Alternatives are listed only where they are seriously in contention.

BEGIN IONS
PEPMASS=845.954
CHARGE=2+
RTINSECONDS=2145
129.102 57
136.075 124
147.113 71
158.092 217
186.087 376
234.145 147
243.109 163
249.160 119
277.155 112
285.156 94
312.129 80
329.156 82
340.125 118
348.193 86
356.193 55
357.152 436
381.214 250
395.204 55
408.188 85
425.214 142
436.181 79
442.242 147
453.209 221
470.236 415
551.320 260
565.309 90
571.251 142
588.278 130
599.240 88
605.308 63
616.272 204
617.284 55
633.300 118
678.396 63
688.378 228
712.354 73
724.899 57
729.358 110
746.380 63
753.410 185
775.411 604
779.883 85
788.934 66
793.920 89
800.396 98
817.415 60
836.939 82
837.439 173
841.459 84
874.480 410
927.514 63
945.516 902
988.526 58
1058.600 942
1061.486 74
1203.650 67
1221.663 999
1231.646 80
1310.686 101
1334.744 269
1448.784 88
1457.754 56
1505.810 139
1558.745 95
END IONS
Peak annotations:
147.113 y1 +K
234.145 y2 +S
381.214 y3 +F
551.320 y5 +GI
688.378 y6 +H
775.411 y7 +S
874.480 y8 +V
945.516 y9 +A
1058.600 y10 +L
1221.663 y11 +Y
1334.744 y12 +L
1448.784 y13 +N
724.899 y13(2+)
1505.810 y14 +G
753.410 y14(2+)
788.934 y15(2+) +A
186.087 b2 +NA
243.109 b3 +G
357.152 b4 +N
470.236 b5 +L
633.300 b6 +Y
746.380 b7 +L
817.415 b8 +A
1310.686 b13
1457.754 b14 +F
129.102 y1-H2O
927.514 y9-H2O
1203.650 y11-H2O
340.125 b4-NH3
453.209 b5-NH3
616.272 b6-NH3
729.358 b7-NH3
800.396 b8-NH3
158.092 a2
329.156 a4
442.242 a5
605.308 a6
836.939 precursor-H2O(2+)
837.439 precursor-NH3(2+)
249.160 internal LY-CO
277.155 internal LY
285.156 internal GNL
348.193 internal YLA
356.193 internal AGNL
395.204 internal AVSH
136.075 imm Y
ID: NAGNLYLAVSHGIFSK - 0.99
Modified residues: none | Calculated monoisotopic mass: 1689.8839 Da | Bonds covered: 14 of 15 | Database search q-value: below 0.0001 | Species: Cellulophaga lytica | Measured neutral mass: 1689.893 Da | Stretches of unproven order: G12-I13

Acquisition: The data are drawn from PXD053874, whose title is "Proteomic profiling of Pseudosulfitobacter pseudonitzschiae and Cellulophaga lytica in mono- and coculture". Species listed for the study: Cellulophaga lytica and Pseudosulfitobacter pseudonitzschiae. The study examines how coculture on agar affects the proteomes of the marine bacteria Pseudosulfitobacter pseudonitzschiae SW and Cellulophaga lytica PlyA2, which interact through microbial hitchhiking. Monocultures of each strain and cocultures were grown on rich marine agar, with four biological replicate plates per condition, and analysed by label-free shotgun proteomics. The sample: material: cells from agar colonies; medium: RMAR agar (1.2% agar). Digestion protease: trypsin. The instrument in this experiment was Orbitrap Exploris 480; ions were fragmented by HCD.